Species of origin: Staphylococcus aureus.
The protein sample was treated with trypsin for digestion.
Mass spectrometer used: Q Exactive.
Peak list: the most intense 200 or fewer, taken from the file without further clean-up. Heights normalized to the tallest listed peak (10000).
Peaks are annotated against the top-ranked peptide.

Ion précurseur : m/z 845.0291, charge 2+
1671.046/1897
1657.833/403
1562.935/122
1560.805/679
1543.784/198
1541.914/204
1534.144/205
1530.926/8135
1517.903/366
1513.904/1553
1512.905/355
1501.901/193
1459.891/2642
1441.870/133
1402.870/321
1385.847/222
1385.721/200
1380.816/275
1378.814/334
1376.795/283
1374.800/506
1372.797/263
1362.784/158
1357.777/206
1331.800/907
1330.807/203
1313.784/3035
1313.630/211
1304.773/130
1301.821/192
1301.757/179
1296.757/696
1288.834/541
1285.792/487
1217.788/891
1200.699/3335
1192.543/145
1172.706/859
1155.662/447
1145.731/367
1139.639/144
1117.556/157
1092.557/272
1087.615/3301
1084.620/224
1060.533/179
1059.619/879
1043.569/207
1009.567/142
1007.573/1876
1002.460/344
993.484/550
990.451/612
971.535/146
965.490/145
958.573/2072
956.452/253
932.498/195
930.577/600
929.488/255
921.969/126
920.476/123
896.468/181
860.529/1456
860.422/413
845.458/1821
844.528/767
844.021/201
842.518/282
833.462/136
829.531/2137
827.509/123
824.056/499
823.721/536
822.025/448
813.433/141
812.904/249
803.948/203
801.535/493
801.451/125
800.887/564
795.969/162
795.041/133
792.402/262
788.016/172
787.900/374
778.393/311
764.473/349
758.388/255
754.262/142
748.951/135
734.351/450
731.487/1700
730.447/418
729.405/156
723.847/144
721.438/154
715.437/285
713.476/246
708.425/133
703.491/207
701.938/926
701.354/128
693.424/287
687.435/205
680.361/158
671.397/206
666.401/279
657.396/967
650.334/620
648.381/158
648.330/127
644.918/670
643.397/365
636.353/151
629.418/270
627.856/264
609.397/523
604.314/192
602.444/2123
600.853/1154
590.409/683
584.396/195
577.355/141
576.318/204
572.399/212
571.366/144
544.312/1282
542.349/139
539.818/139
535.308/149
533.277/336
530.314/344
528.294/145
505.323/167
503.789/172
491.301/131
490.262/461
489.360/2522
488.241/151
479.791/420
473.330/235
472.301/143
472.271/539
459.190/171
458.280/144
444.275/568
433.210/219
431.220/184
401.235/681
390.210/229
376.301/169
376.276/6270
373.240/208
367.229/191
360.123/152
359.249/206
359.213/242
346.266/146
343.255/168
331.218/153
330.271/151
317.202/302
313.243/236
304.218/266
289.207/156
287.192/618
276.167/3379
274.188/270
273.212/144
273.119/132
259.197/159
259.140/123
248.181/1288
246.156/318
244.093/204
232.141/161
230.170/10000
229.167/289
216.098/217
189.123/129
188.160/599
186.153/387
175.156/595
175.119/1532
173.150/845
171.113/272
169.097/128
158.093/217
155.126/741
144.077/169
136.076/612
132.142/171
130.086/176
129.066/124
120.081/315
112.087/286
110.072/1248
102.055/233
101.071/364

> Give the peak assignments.
376.276,y1+
489.360,y2+
602.444,y3+
731.487,y4+
860.529,y5+
1217.788,y6+
609.397,y6++
1288.834,y7+
644.918,y7++
1402.870,y8+
701.938,y8++
287.192,b1+
401.235,b2+
472.271,b3+
829.531,b4+
958.573,b5+
479.791,b5++
1087.615,b6+
544.312,b6++
1200.699,b7+
600.853,b7++
1313.784,b8+
657.396,b8++
359.249,y1-NH3+
713.476,y4-H2O+
842.518,y5-H2O+
1385.847,y8-NH3+
693.424,y8-NH3++
535.308,b6-H2O++
1296.757,b8-NH3+
259.197,a1+
373.240,a2+
444.275,a3+
801.535,a4+
930.577,a5+
1059.619,a6+
1172.706,a7+
1285.792,a8+
102.055,Imm-E
230.170,tag ion

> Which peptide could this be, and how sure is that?
[+229.1629]-GNAK[+229.1629]EELLK[+229.1629] [0.99]